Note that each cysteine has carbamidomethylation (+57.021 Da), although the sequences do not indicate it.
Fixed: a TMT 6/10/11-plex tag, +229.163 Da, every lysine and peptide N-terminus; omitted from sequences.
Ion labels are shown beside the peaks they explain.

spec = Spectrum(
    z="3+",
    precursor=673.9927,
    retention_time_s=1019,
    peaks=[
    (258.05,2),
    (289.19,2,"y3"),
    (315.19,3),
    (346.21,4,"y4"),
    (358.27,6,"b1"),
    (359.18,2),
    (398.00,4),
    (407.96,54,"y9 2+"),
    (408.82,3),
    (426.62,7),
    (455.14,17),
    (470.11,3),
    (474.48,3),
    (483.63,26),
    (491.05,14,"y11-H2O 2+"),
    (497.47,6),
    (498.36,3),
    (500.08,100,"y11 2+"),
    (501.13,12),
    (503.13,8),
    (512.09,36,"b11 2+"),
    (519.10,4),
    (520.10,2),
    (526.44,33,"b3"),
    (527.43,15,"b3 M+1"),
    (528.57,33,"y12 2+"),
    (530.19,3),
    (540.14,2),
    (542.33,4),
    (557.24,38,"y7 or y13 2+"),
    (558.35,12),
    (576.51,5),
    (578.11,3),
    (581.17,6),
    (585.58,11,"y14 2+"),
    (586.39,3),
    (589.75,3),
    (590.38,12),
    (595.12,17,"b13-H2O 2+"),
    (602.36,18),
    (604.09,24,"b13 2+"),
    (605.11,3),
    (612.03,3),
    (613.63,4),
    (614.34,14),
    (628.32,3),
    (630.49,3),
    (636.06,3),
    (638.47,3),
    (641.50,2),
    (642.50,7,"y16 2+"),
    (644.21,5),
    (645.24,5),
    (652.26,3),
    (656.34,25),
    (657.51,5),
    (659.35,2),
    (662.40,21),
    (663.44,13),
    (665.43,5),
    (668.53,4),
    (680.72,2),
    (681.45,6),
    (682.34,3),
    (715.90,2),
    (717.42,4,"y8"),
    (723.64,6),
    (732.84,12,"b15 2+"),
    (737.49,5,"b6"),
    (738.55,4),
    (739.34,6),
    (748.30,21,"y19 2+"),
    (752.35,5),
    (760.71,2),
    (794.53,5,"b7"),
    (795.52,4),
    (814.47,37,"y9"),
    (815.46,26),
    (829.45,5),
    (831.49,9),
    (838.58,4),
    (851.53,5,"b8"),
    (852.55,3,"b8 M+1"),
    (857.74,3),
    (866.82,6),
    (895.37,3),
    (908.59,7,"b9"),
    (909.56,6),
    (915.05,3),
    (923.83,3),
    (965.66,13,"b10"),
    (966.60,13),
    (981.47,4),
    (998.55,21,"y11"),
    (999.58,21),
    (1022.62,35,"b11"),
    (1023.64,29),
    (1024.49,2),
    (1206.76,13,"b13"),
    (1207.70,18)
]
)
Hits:
  QPAPGGGGGGGPSPCGPGGGGR - almost certain
PTMs: only the fixed ones
Monoisotopic mass: 2018.9544 Da
Protein match: 3'-5' RNA helicase YTHDC2 (YTHDC2, Q9H6S0)
Protein positions: 11-32
Protein's organism: Homo sapiens

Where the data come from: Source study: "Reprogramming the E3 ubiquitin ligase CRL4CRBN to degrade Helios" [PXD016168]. Sampled organism(s): Homo sapiens. Sample details: run type: fraction series; strain: Jurkat; material: cells; health: T-cell acute lymphoblastic leukemia cell line; time: 4 hours; tmt channels: vehicle (DMSO) x3, ALV1 1 µM, ALV2 1 µM; fraction: 21. Protease for the digest: trypsin. The peptide ions were fragmented by CID; the mass spectrometer was Orbitrap Fusion Lumos. Fragment m/z values are accurate only to about 0.5.